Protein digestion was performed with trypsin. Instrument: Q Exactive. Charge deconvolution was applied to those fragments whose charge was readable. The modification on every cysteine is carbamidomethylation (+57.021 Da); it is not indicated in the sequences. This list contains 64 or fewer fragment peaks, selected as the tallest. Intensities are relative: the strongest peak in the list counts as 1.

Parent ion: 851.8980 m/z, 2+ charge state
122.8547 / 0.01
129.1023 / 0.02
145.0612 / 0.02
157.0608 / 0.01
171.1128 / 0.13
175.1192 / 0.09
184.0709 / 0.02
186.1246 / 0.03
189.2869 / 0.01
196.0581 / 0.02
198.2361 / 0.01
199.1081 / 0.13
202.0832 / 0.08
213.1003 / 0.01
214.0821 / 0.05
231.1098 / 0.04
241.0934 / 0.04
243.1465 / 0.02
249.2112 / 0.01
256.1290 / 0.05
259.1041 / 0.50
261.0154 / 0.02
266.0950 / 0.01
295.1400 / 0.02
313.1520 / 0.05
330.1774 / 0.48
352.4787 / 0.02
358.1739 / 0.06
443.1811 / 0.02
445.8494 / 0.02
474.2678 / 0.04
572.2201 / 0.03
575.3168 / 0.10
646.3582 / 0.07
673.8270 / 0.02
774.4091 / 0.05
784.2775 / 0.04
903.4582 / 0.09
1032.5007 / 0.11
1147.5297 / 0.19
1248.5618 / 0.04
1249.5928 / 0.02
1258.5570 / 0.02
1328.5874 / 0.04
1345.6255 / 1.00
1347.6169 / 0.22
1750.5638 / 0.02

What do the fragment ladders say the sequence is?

The neutral mass calculated from the precursor m/z 851.8980 and charge 2+ is 1701.781 Da.

Here is the y series, read from the C-terminus and starting from water plus a proton (19.018):
y1 175.1192: +156.1014 = R
y? 474.2678: +299.1486 = a gap consistent with L/I + W
y? 575.3168: +101.0490 = T
y? 646.3582: +71.0414 = A
y? 774.4091: +128.0509 = Q
y? 903.4582: +129.0491 = E
y? 1032.5007: +129.0425 = E
y? 1147.5297: +115.0290 = D
y? 1248.5618: +101.0321 = T
y? 1345.6255: +97.0637 = P
Gap from the last y ion to MH+: 357.16 = a stretch that the mass alone does not identify

b ions in order from the N-terminus, measured from a proton (1.007):
b2 145.0612: +144.0539 = a gap consistent with G + S
b3 202.0832: +57.0220 = G
b4 259.1041: +57.0209 = G
b5 358.1739: +99.0698 = V

These steps get as far as [144.0539]GGVPTDEEQAT[299.1486]R, leaving the gaps open.

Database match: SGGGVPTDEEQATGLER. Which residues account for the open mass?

144.0539 Da is SG, whose residues add up to 144.053.
299.1486 Da is GLE, whose residues add up to 299.148.
Whole peptide: calculated 1701.781 Da, measured 1701.781.

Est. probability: 99%
Fragment assignments:
y12 1345.6255
b4 259.1041
a5 330.1774
y10 1147.5297
int. PT 199.1081
int. GL 171.1128
y9 1032.5007
y5 575.3168
y8 903.4582
y1 175.1192
b3 202.0832
y6 646.3582
b5 358.1739
y7 774.4091
a4 231.1098
y11 1248.5618
y12-17 1328.5874
b4-18 241.0934
y4 474.2678
int. PTDEE 572.2201
int. PTDE 443.1811
b2 145.0612
b3-18 184.0709